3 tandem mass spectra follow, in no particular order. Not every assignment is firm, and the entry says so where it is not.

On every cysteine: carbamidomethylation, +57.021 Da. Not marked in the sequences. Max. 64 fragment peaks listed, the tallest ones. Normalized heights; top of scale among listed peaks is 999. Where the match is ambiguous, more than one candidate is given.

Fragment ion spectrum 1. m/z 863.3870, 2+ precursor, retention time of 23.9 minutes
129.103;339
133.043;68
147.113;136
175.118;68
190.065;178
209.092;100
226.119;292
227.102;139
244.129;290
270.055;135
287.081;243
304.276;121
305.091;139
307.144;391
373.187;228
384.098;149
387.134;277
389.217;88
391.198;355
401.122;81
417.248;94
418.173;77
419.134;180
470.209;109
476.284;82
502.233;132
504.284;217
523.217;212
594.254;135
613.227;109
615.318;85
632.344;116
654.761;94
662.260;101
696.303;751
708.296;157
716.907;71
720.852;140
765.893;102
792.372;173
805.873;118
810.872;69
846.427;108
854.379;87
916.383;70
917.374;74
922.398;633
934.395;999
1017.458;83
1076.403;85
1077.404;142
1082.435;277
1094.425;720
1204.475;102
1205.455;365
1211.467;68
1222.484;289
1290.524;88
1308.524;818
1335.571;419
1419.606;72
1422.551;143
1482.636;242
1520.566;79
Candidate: DKFLQCPENASECK
Certainty: 50%
Close rivals: DKFIQCPENASECK, 50%
Fragment matches (best match): 147.113 [y1 +K]; 307.144 [y2 +C]; 523.217 [y4 +SE]; 594.254 [y5 +A]; 708.296 [y6 +N]; 934.395 [y8 +PE]; 1094.425 [y9 +C]; 1222.484 [y10 +Q]; 1335.571 [y11 +L]; 1482.636 [y12 +F]; 805.873 [y13 2+ +K]; 244.129 [b2 +DK]; 391.198 [b3 +F]; 504.284 [b4 +L]; 632.344 [b5 +Q]; 792.372 [b6 +C]; 129.103 [y1-H2O]; 418.173 [y3-H2O]; 916.383 [y8-H2O]; 917.374 [y8-NH3]; 1077.404 [y9-NH3]; 1204.475 [y10-H2O]; 1205.455 [y10-NH3]; 226.119 [b2-H2O]; 227.102 [b2-NH3]; 373.187 [b3-H2O]; 615.318 [b5-NH3]; 476.284 [a4]; 854.379 [prec-H2O 2+]; 387.134 [internal CPE]; 389.217 [internal FLQ]; 133.043 [immonium C(cam)]

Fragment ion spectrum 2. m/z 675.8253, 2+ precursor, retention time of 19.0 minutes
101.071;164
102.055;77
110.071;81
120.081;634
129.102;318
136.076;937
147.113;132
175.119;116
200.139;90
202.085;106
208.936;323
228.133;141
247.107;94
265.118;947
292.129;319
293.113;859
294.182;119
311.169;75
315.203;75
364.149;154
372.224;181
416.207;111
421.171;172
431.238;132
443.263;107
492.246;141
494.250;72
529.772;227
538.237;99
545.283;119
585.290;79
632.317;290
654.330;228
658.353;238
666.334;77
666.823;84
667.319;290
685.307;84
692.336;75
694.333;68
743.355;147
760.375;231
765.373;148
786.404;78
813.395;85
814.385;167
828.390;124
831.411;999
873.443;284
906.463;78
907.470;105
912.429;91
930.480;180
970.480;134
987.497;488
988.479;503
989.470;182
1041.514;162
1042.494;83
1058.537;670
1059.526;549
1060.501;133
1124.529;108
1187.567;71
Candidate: YEAGVAQSNHFK
Certainty: 99%
Mods: none; Theoretical neutral mass: 1349.6364 Da; Protein: Perforin-like protein PLP1 (TGGT1_204130, S7UUF6); Location: 605-616
Fragment matches: 147.113 [y1 +K]; 294.182 [y2 +F]; 431.238 [y3 +H]; 545.283 [y4 +N]; 632.317 [y5 +S]; 760.375 [y6 +Q]; 831.411 [y7 +A]; 416.207 [y7 2+]; 930.480 [y8 +V]; 987.497 [y9 +G]; 494.250 [y9 2+]; 1058.537 [y10 +A]; 529.772 [y10 2+]; 1187.567 [y11 +E]; 293.113 [b2 +YE]; 364.149 [b3 +A]; 421.171 [b4 +G]; 129.102 [y1-H2O]; 743.355 [y6-NH3]; 813.395 [y7-H2O]; 814.385 [y7-NH3]; 970.480 [y9-NH3]; 1041.514 [y10-NH3]; 585.290 [y11-H2O 2+]; 265.118 [a2]; 666.823 [prec-H2O 2+]; 667.319 [prec-NH3 2+]; 228.133 [internal AGV]; 101.071 [immonium Q]; 102.055 [immonium E]; 110.071 [immonium H]; 120.081 [immonium F]; 136.076 [immonium Y]

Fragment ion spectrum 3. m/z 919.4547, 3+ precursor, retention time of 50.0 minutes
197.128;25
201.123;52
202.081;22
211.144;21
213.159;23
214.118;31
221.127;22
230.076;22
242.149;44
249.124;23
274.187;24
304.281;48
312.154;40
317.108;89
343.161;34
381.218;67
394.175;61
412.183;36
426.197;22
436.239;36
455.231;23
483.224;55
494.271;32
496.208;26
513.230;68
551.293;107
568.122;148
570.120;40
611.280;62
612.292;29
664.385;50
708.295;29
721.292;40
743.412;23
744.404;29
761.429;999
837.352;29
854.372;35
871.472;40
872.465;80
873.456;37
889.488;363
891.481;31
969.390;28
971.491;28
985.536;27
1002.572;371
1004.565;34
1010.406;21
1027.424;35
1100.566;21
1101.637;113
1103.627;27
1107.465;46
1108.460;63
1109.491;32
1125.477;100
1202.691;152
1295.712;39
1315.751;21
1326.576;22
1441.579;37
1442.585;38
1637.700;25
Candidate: FTYAQNEDGVSNDLTVLQPLGGYVR
Certainty: 99%
Mods: none; Theoretical neutral mass: 2755.3453 Da; Protein: Perforin-like protein PLP1 (TGGT1_204130, S7UUF6); Location: 510-534
Fragment matches: 274.187 [y2 +VR]; 494.271 [y4 +GY]; 551.293 [y5 +G]; 664.385 [y6 +L]; 761.429 [y7 +P]; 381.218 [y7 2+]; 889.488 [y8 +Q]; 1002.572 [y9 +L]; 1101.637 [y10 +V]; 1202.691 [y11 +T]; 1315.751 [y12 +L]; 249.124 [b2 +FT]; 412.183 [b3 +Y]; 483.224 [b4 +A]; 611.280 [b5 +Q]; 854.372 [b7 +NE]; 969.390 [b8 +D]; 1125.477 [b10 +GV]; 1326.576 [b12 +SN]; 1441.579 [b13 +D]; 744.404 [y7-NH3]; 872.465 [y8-NH3]; 985.536 [y9-NH3]; 394.175 [b3-H2O]; 708.295 [b6-NH3]; 837.352 [b7-NH3]; 1107.465 [b10-H2O]; 1108.460 [b10-NH3]; 1637.700 [b15-H2O]; 221.127 [a2]; 455.231 [a4]; 201.123 [internal TV]; 202.081 [internal SN]; 211.144 [internal PL]; 213.159 [internal VL]; 230.076 [internal ND]; 242.149 [internal LQ]; 317.108 [internal SND]; 343.161 [internal NDL]; 1442.585 [b13 M+1]

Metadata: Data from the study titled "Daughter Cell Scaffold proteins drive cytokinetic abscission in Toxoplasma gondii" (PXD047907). Source organism: Toxoplasma gondii GT1. Sample conditions: material: tachyzoites. Enzymatic digestion was performed using trypsin. Spectra from Q Exactive.